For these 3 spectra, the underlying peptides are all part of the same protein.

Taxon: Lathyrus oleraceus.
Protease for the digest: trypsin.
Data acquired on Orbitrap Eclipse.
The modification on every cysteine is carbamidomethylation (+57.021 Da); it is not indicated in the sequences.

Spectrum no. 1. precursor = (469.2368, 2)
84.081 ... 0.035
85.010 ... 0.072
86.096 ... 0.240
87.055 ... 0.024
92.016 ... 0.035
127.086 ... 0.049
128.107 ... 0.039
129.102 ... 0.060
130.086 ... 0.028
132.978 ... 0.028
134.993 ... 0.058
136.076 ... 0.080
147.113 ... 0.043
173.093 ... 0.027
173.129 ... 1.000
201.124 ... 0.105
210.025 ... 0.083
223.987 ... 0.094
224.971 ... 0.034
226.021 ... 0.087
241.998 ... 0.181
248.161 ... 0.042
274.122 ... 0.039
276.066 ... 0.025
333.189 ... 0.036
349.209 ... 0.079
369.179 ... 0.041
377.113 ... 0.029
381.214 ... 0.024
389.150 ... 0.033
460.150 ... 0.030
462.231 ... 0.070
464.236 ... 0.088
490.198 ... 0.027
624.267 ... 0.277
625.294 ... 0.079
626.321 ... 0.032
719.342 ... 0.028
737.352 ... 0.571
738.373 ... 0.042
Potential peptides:
1. SIICDTTK (confidence 99%)
Ion assignments: 147.113 (y1), 248.161 (y2), 349.209 (y3), 464.236 (y4), 624.267 (y5), 737.352 (y6), 369.179 (y6²⁺), 201.124 (b2), 129.102 (y1-H2O), 130.086 (y1-NH3), 719.342 (y6-H2O), 173.129 (a2), 274.122 (IC internal), 276.066 (CD internal), 377.113 (CDT internal), 389.150 (ICD internal), 490.198 (ICDT internal), 84.081 (K-NH3 immonium), 86.096 (L/I immonium)

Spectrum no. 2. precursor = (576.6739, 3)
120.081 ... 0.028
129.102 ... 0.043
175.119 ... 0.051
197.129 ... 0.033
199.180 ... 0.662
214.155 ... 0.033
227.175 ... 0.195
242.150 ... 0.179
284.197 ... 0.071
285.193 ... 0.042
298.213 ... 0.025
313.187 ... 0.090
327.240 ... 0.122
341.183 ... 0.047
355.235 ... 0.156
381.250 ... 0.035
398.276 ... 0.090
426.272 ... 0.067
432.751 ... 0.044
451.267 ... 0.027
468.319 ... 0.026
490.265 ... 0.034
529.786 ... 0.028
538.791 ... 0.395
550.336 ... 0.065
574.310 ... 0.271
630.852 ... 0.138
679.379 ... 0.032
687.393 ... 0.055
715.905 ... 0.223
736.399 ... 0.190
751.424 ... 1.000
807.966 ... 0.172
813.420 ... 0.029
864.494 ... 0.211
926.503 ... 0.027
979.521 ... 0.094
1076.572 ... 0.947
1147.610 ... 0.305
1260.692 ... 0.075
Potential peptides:
1. IIAGLLAPDKGEVYIR (confidence 99%)
Ion assignments: 175.119 (y1), 451.267 (y3), 550.336 (y4), 679.379 (y5), 736.399 (y6), 864.494 (y7), 432.751 (y7²⁺), 979.521 (y8), 490.265 (y8²⁺), 1076.572 (y9), 538.791 (y9²⁺), 1147.610 (y10), 574.310 (y10²⁺), 1260.692 (y11), 630.852 (y11²⁺), 687.393 (y12²⁺), 715.905 (y13²⁺), 751.424 (y14²⁺), 807.966 (y15²⁺), 227.175 (b2), 298.213 (b3), 355.235 (b4), 468.319 (b5), 529.786 (y9-H2O²⁺), 199.180 (a2), 327.240 (a4), 242.150 (IAG internal), 284.197 (GLL internal), 341.183 (PDK internal)

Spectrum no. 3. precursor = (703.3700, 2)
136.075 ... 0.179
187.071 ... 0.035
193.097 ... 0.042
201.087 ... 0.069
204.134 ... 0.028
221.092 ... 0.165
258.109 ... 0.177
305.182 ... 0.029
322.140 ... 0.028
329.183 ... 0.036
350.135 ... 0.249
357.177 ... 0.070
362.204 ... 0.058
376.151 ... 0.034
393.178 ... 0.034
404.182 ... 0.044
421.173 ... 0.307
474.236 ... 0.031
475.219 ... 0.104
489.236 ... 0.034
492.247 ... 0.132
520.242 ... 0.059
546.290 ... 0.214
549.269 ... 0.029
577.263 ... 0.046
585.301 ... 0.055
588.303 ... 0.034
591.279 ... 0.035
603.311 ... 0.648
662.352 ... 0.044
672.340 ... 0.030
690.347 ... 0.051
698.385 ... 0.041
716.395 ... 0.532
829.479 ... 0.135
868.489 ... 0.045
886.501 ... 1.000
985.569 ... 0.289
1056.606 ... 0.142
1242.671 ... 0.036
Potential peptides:
1. YGEAVGIIGPSGTGK (confidence 99%)
Ion assignments: 204.134 (y2), 305.182 (y3), 362.204 (y4), 546.290 (y6), 603.311 (y7), 716.395 (y8), 829.479 (y9), 886.501 (y10), 985.569 (y11), 1056.606 (y12), 1242.671 (y14), 221.092 (b2), 350.135 (b3), 421.173 (b4), 520.242 (b5), 577.263 (b6), 690.347 (b7), 585.301 (y7-H2O), 698.385 (y8-H2O), 868.489 (y10-H2O), 672.340 (b7-H2O), 193.097 (a2), 322.140 (a3), 393.178 (a4), 492.247 (a5), 549.269 (a6), 662.352 (a7), 187.071 (GE internal), 201.087 (EA internal), 258.109 (GEA internal), 357.177 (GEAV internal), 136.075 (Y immonium)

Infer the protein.
Protein TRIGALACTOSYLDIACYLGLYCEROL 3 (KIW84_033443, A0A9D4XVZ3, Pisum sativum).

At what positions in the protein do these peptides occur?
YGEAVGIIGPSGTGK (111-125), IIAGLLAPDKGEVYIR (131-146), SIICDTTK (235-242).

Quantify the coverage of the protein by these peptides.
39 out of 347 residues (11%).